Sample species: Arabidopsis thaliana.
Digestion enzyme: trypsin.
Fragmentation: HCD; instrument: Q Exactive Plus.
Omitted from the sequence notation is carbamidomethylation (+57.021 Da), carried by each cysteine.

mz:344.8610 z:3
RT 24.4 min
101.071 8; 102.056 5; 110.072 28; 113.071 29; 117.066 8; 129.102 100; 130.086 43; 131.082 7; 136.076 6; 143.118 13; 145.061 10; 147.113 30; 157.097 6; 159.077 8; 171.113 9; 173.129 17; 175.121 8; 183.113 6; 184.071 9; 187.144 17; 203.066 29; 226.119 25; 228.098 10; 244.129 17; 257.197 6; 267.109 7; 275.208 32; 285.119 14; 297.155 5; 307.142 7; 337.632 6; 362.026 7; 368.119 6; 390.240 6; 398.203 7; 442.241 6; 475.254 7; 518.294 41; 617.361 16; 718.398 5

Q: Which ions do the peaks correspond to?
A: 147.113 = y1, 275.208 = y2, 518.294 = y5, 617.361 = y6, 171.113 = b2, 129.102 = y1-18, 130.086 = y1-17, 257.197 = y2-18, 297.155 = b4-18, 398.203 = b5-18, 143.118 = a2

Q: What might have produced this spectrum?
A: LGSGTVGADKK
ID confidence: near certain, 99%

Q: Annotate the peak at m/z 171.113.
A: The peak at m/z 171.113 is assigned to b2, which represents the first 2 residues (LG), charge 1+.

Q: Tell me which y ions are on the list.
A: y1, y2, y5 and y6.